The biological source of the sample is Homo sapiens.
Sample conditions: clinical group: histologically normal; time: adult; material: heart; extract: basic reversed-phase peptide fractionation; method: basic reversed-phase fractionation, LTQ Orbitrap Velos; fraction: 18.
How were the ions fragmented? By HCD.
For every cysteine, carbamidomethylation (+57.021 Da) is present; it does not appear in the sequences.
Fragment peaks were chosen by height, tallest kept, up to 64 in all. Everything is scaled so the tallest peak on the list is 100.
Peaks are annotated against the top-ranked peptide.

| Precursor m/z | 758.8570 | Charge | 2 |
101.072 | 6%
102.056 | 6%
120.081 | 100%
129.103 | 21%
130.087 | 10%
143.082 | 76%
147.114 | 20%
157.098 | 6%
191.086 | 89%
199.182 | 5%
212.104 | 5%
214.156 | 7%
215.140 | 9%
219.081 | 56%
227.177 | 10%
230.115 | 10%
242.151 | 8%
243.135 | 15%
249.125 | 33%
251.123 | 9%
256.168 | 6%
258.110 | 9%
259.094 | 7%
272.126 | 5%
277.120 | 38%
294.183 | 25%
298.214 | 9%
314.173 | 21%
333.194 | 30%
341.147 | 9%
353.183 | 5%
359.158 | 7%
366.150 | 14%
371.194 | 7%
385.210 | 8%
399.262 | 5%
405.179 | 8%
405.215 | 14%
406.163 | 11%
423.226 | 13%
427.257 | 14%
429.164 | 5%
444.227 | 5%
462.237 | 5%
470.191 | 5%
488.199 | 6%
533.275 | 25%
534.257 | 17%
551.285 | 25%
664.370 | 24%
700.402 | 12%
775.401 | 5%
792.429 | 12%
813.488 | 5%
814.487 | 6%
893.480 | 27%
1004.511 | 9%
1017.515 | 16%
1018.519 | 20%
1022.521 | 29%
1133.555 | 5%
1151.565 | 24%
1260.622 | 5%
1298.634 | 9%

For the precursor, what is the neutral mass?
Mass (neutral) 1515.699 Da, computed as (m/z − 1.00728) × 2.

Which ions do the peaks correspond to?
147.114 [y1], 294.183 [y2], 423.226 [y3], 551.285 [y4], 664.370 [y5], 792.429 [y6], 893.480 [y7], 1022.521 [y8], 1151.565 [y9], 1298.634 [y10], 219.081 [b2], 366.150 [b3], 129.103 [y1-H2O], 130.087 [y1-NH3], 405.215 [y3-H2O], 533.275 [y4-H2O], 534.257 [y4-NH3], 775.401 [y6-NH3], 1004.511 [y8-H2O], 1133.555 [y9-H2O], 191.086 [a2], 212.104 [int(TQ-H2O)], 214.156 [int(QI-CO)], 230.115 [int(TQ)], 242.151 [int(QI)], 249.125 [int(FE-CO)], 258.110 [int(QE)], 259.094 [int(EQ(+0.98))], 277.120 [int(FE)], 341.147 [int(Q(+0.98)TQ-H2O)], 353.183 [int(IQE-H2O)], 359.158 [int(Q(+0.98)TQ)], 371.194 [int(IQE)], 405.179 [int(QEF)], 406.163 [int(FEQ(+0.98))], 488.199 [int(EQ(+0.98)TQ)], 101.072 [imm(Q)], 102.056 [imm(E)], 120.081 [imm(F)]

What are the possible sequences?
SMFEQ(+0.98)TQIQEFK (99%)

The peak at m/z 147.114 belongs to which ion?
m/z 147.114 corresponds to y1, i.e. the last residue (K), charge 1+.

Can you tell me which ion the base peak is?
m/z 120.081 is imm(F): the immonium ion of phenylalanine.

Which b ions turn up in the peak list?
b2 and b3.

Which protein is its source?
Myosin regulatory light chain 2, ventricular/cardiac muscle isoform (MYL2, P10916), residues 19 to 30.